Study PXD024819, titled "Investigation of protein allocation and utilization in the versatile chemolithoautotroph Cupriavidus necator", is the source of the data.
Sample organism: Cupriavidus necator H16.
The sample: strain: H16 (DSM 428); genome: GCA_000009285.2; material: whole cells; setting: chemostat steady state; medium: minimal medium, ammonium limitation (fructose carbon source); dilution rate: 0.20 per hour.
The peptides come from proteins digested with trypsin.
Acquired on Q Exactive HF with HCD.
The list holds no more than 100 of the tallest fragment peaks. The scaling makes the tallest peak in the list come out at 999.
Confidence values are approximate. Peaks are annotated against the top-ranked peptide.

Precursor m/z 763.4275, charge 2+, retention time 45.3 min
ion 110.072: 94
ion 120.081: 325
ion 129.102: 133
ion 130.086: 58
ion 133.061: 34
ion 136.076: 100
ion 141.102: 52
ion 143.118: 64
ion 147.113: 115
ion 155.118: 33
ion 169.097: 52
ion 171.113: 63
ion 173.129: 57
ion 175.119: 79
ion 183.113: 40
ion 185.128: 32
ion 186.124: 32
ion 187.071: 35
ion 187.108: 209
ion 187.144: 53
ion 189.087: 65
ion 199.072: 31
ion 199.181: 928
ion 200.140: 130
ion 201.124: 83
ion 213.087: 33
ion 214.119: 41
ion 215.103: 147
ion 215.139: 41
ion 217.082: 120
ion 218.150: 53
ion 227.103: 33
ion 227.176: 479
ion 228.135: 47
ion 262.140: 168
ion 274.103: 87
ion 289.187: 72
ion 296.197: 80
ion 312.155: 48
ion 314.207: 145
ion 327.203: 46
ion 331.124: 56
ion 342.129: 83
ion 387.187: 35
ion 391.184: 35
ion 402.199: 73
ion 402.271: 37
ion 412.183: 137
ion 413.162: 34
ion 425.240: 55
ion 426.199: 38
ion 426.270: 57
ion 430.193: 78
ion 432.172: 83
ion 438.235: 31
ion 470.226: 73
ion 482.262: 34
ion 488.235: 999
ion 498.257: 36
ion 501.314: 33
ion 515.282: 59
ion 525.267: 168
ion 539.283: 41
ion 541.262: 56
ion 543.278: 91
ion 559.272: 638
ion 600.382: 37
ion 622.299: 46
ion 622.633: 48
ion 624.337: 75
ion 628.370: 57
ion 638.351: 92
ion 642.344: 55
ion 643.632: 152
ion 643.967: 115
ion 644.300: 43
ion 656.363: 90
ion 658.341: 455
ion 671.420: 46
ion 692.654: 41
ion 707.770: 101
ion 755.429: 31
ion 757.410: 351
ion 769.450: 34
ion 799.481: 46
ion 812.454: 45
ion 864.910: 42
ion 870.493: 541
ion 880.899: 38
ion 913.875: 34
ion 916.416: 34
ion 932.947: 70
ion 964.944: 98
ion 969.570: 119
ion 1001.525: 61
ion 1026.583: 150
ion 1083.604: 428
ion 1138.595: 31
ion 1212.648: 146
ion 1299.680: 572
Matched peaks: 129.102 -> y1-H2O | 130.086 -> y1-NH3 | 141.102 -> int. AP-CO | 143.118 -> int. VA-CO | 147.113 -> y1 | 169.097 -> int. AP | 171.113 -> int. VA | 173.129 -> int. LS-CO | 183.113 -> int. LS-H2O | 187.071 -> int. EG | 189.087 -> int. SE-CO | 199.072 -> int. SE-H2O | 199.181 -> a2 | 201.124 -> int. LS | 214.119 -> int. GGV | 217.082 -> int. SE | 227.103 -> int. PE | 227.176 -> b2 | 262.140 -> y2 | 274.103 -> int. SEG | 296.197 -> b3-H2O | 314.207 -> b3 | 327.203 -> int. GGVL | 331.124 -> int. SEGG | 342.129 -> int. PED | 387.187 -> int. LSEG | 391.184 -> y3 | 425.240 -> b4-H2O | 470.226 -> y4-H2O | 482.262 -> b5-H2O | 488.235 -> y4 | 539.283 -> b6-H2O | 541.262 -> y5-H2O | 559.272 -> y5 | 628.370 -> a7 | 638.351 -> b7-H2O | 656.363 -> b7 | 658.341 -> y6 | 757.410 -> y7 | 769.450 -> b8 | 870.493 -> y8 | 969.570 -> y9 | 1026.583 -> y10 | 1083.604 -> y11 | 1212.648 -> y12 | 1299.680 -> y13
Candidates:
1. LLSEGGVLVVAPEDK (prob. 0.99)
Molecular formula: C68H116N16O23 | Monoisotopic mass: 1524.8399 Da | Matched intensity: 68% | Backbone bonds with an ion: 13 of 14 | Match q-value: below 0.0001 | Observed mass: 1524.840 Da | Order not fixed by the main ion series: none